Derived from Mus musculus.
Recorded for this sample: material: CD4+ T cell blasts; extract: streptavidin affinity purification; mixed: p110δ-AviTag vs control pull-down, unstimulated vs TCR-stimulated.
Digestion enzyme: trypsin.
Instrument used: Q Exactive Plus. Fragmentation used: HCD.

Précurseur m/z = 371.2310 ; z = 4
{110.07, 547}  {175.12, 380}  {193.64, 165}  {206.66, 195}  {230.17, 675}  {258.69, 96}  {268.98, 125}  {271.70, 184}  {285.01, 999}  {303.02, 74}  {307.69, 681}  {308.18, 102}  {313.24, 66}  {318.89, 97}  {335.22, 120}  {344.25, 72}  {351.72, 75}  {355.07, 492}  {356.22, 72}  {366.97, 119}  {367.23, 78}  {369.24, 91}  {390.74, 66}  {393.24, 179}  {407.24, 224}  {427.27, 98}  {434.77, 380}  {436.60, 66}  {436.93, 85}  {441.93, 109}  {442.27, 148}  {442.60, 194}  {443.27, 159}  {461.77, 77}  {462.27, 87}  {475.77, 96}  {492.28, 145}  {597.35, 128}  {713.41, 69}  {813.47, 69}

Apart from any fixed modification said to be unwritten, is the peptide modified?
Yes, it has a TMT 6/10/11-plex tag on the N-terminus and a TMT 6/10/11-plex tag on K7.

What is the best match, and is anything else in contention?
(tmt)-RIDAQHK(tmt)R
Conf.: 99%
Next best: n/a

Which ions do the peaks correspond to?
{"110.07": "H immonium", "175.12": "y1", "193.64": "b1^2+", "230.17": "tag ion", "307.69": "b3^2+", "335.22": "y3^2+", "366.97": "p-NH3^4+", "367.23": "p-NH3^4+ M+1", "390.74": "y4-NH3^2+", "407.24": "b5^2+", "434.77": "y5^2+", "436.60": "b7^3+", "436.93": "b7^3+ M+1", "475.77": "b6^2+", "492.28": "y6^2+", "597.35": "b3-NH3", "813.47": "b5"}

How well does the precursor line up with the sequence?
Theoretical m/z = 371.2321, thus error = -2.9 ppm.

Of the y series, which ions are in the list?
y1, y3, y5 and y6.

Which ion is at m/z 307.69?
Ion: b3^2+. m/z: 307.69. Corresponds to the first 3 residues (RID), charge 2+.